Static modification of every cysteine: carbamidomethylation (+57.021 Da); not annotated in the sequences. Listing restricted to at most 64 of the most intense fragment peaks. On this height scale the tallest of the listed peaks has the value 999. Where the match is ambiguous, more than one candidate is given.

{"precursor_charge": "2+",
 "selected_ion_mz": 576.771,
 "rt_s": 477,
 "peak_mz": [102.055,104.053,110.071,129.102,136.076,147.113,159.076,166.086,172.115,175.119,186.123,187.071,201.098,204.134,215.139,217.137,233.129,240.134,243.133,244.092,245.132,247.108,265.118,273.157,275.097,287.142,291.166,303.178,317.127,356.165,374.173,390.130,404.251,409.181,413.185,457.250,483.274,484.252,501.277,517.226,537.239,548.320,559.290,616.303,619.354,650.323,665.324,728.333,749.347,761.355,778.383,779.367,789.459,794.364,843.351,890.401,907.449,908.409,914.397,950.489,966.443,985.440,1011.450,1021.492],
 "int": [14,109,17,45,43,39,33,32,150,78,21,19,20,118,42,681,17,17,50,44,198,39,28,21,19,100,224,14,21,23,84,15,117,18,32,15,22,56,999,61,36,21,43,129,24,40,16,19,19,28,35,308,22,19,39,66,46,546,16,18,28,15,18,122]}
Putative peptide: MLEYDPTQR
Certainty: 99%
PTMs: none
Theoretical neutral mass: 1151.5281 Da
Intensity explained: 68%
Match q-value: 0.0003
Observed mass: 1151.527 Da
Residues the ladder does not order: P6-T7
Assignments:
175.119  y1
303.178  y2
501.277  y4
616.303  y5
779.367  y6
908.409  y7
1021.492  y8
245.132  b2
374.173  b3
537.239  b4
484.252  y4-NH3
761.355  y6-H2O
890.401  y7-H2O
356.165  b3-H2O
217.137  a2
215.139  int(LE-CO)
243.133  int(LE)
102.055  imm. E
104.053  imm. M
136.076  imm. Y

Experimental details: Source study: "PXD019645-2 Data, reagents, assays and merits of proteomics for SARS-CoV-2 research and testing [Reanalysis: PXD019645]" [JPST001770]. Digested with trypsin. What were the spectra measured on? Orbitrap Fusion Lumos.